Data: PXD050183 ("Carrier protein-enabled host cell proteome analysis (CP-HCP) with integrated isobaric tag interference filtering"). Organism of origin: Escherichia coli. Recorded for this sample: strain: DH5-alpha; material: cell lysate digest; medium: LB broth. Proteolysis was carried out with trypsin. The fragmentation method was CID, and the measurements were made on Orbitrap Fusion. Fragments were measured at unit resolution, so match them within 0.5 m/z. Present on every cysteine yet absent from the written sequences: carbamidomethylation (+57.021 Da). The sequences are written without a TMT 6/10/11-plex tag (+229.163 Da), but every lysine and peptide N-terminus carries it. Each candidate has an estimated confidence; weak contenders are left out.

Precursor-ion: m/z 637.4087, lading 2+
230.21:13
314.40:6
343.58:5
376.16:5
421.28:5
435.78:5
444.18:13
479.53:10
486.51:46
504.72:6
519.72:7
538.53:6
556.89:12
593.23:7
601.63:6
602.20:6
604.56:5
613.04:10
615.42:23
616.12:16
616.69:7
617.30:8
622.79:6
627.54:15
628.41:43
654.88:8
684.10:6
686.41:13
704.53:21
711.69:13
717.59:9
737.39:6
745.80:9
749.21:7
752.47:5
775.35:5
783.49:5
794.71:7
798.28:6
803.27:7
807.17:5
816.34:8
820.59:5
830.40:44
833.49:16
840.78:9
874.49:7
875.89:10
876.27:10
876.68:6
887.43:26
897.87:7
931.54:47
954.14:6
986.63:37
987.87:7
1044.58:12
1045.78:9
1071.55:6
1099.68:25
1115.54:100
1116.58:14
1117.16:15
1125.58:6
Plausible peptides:
1. LTSVSLGVIR | very high, 99%
Mods: only the fixed ones | Calculated mass: 1272.7968 Da | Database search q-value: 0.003 | Protein match: Phosphate acetyltransferase (pta, P0A9M8) | Location: 16-25 | Peptide ends: one end was not made by the enzyme
Fragment annotation:
230.21:13 ?
314.40:6 ?
343.58:5 ?
376.16:5 ?
421.28:5 ?
435.78:5 ?
444.18:13 y4 or b2
479.53:10 ?
486.51:46 ?
504.72:6 ?
519.72:7 ?
538.53:6 ?
556.89:12 ?
593.23:7 ?
601.63:6 ?
602.20:6 ?
604.56:5 ?
613.04:10 ?
615.42:23 ?
616.12:16 ?
616.69:7 ?
617.30:8 ?
622.79:6 ?
627.54:15 ?
628.41:43 parent-H2O^2+
654.88:8 ?
684.10:6 ?
686.41:13 ?
704.53:21 ?
711.69:13 ?
717.59:9 ?
737.39:6 ?
745.80:9 ?
749.21:7 ?
752.47:5 ?
775.35:5 ?
783.49:5 ?
794.71:7 ?
798.28:6 ?
803.27:7 ?
807.17:5 ?
816.34:8 ?
820.59:5 ?
830.40:44 y8
833.49:16 ?
840.78:9 ?
874.49:7 ?
875.89:10 ?
876.27:10 ?
876.68:6 ?
887.43:26 b7
897.87:7 ?
931.54:47 y9
954.14:6 ?
986.63:37 b8
987.87:7 ?
1044.58:12 ?
1045.78:9 ?
1071.55:6 a9
1099.68:25 b9
1115.54:100 ?
1116.58:14 ?
1117.16:15 ?
1125.58:6 ?